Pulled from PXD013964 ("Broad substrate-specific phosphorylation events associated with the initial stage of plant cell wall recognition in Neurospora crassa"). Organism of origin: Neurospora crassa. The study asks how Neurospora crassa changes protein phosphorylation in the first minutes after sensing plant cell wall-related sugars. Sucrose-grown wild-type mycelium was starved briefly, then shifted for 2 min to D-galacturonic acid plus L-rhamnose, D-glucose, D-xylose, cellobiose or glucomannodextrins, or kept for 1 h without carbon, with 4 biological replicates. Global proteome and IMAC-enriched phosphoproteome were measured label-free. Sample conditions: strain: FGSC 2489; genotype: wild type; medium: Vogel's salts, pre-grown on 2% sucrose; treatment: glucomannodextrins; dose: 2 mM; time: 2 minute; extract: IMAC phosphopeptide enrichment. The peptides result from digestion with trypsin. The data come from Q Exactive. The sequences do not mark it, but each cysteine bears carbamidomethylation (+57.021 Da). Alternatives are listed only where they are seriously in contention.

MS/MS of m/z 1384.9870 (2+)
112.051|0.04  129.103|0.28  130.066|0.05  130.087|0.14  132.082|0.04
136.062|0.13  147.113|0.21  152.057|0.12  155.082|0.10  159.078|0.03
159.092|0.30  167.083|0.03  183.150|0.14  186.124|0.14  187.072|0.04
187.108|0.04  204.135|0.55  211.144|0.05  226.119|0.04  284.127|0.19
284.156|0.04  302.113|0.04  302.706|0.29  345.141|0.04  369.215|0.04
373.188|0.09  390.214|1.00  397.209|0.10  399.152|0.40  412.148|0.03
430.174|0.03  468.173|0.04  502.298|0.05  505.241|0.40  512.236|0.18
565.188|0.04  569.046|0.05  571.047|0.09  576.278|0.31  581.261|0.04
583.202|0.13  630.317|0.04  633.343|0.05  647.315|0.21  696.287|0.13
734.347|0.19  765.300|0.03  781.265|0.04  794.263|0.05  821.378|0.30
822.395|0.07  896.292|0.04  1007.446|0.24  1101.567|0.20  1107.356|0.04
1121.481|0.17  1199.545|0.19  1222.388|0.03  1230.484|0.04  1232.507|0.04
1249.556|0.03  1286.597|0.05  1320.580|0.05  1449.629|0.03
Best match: LPGEDS(ph)DS(ph)EDDEAQNGESSAADWGK (prob. 99%)
Mods: phosphorylation on S6 and phosphorylation on S8 | Molecular formula: C104H155N29O56P2 | Calculated monoisotopic mass: 2767.9648 Da | Precursor error: -1.9 ppm | Explained intensity: 76% | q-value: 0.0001 | Species: Neurospora crassa | Neutral mass: 2767.959 Da
Fragment ions: y(1)-H2O at 129.10; y(1)-NH3 at 130.09; y(1) at 147.11; internal-PG at 155.08; internal-SA at 159.08; Imm-W at 159.09; a(2) at 183.15; y(2)-H2O at 186.12; internal-GE at 187.07; y(2)-NH3 at 187.11; y(2) at 204.14; b(2) at 211.14; internal-PGE at 284.13; internal-DW at 302.11; internal-SAAD at 345.14; a(4) at 369.22; y(3)-NH3 at 373.19; y(3) at 390.21; b(4) at 397.21; internal-PGED at 399.15; internal-ADWG at 430.17; y(4) at 505.24; b(5) at 512.24; y(5) at 576.28; b(6)-H3PO4 at 581.26; y(6) at 647.32; b(7)-H3PO4 at 696.29; y(7) at 734.35; b(7) at 794.26; y(8) at 821.38; y(10) at 1007.45; b(10)-H3PO4 at 1107.36; y(11) at 1121.48; b(11)-H3PO4 at 1222.39; y(12)-NH3 at 1232.51; y(12) at 1249.56; y(13) at 1320.58; y(14) at 1449.63